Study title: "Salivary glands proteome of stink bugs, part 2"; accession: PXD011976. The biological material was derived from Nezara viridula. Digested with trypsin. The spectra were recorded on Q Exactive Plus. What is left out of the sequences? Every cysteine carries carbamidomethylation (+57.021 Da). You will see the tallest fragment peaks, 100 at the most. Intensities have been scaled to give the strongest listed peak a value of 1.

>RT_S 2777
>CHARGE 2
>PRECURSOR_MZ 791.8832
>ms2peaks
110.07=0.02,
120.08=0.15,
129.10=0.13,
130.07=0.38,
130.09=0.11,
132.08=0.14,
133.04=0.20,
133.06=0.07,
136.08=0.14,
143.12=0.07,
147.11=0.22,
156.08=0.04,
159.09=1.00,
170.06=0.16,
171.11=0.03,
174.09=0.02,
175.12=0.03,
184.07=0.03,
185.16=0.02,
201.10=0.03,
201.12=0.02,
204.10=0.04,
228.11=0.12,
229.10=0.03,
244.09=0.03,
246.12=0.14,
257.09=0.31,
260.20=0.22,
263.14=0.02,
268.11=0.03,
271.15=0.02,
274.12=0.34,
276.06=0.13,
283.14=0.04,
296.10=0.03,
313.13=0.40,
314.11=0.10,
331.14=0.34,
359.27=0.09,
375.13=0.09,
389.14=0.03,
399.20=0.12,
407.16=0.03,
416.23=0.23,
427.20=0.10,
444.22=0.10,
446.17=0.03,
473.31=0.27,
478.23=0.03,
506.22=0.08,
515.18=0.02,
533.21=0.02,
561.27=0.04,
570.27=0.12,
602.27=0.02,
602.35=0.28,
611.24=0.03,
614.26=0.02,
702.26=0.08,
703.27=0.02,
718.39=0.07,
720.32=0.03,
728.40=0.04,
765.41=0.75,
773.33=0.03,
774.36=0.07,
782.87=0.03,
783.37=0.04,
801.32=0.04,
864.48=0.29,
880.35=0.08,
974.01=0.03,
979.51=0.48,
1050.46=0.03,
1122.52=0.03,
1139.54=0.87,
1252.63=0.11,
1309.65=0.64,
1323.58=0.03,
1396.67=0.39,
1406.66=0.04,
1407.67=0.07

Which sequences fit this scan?
* WSGLCDVYENVLK: very strong

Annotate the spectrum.
ion	m/z
W immonium	159.09
y9	1139.54
y6	765.41
y11	1309.65
y8	979.51
b3-H2O	313.13
y12	1396.67
b2	274.12
b3	331.14
y7	864.48
y5	602.35
y4	473.31
a4	416.23
y2	260.20
y1	147.11
C(cam) immonium	133.04
a2	246.12
Y immonium	136.08
y1-H2O	129.10
int. CD	276.06
y9^2	570.27
y10	1252.63
y1-NH3	130.09
b4	444.22
int. CDV	375.13
y3	359.27
int. VYEN	506.22
int. GL-CO	143.12
precursor-NH3^2	783.37
y9-H2O^2	561.27
int. GLCD	446.17
int. YEN	407.16
int. GL	171.11
y9-NH3	1122.52
int. YEN-H2O	389.14
int. EN	244.09
precursor-H2O^2	782.87
int. VY	263.14